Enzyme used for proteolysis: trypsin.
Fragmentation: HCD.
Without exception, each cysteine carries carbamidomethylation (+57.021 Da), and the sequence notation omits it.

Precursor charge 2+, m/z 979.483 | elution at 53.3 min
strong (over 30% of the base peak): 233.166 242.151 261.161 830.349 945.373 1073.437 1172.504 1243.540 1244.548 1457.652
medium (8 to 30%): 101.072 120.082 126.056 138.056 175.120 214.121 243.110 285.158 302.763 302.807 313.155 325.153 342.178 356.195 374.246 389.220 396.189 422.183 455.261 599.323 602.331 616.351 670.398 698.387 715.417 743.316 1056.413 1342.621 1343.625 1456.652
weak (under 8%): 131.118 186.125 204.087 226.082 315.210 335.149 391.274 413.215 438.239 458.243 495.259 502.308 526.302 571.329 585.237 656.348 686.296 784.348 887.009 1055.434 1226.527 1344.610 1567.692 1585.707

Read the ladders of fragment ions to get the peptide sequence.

The precursor appears at m/z 979.483 with charge 2+; its neutral mass is 1956.951 Da.

y ions in order from the C-terminus, measured from water plus a proton (19.018):
y1 175.120: +156.102 = R
y2 335.149: +160.029 = C(+57.02)
y3 422.183: +87.034 = S
y5 686.296: +264.113 = a mass that would fit T + Y
y6 743.316: +57.020 = G
y7 830.349: +87.033 = S
y8 945.373: +115.024 = D
y9 1073.437: +128.064 = Q
y10 1172.504: +99.067 = V
y11 1243.540: +71.036 = A
y12 1342.621: +99.081 = V
y13 1456.652: +114.031 = N
From the last y ion to the intact peptide (MH+): 501.31 = a gap that this step does not resolve

From the N-terminus, the b series, with one proton (1.007) as its origin:
b2 261.161: +260.154 = a mass that would fit F + L/I
b3 374.246: +113.085 = L/I
b4 502.308: +128.062 = Q
b5 616.351: +114.043 = N
b6 715.417: +99.066 = V

From these steps alone: <260.154>LQNVAVQDSG<264.113>SCR. Mass does not tell L from I, so L stands for either.

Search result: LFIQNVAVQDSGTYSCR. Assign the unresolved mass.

- LF: calculated 260.152, observed 260.154
- TY: calculated 264.111, observed 264.113
Its calculated mass is 1956.936 Da, and the precursor gives 1956.951.

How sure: near certain
Labelled peaks:
mz,ion
175.12,y1
335.15,y2
422.18,y3
686.30,y5
743.32,y6
830.35,y7
945.37,y8
1073.44,y9
1172.50,y10
1243.54,y11
1342.62,y12
1456.65,y13
261.16,b2
374.25,b3
502.31,b4
616.35,b5
715.42,b6
1055.43,y9-H2O
1056.41,y9-NH3
1226.53,y11-NH3
1567.69,y14-NH3
784.35,y14-NH3++
599.32,b5-NH3
698.39,b6-NH3
233.17,a2
186.13,int NV-CO
214.12,int NV
242.15,int IQ
243.11,int QN
285.16,int NVA
342.18,int QNV
356.20,int IQN
389.22,int FIQ
413.22,int QNVA
455.26,int IQNV
101.07,immonium Q
120.08,immonium F
1244.55,y11 isotope
1343.63,y12 isotope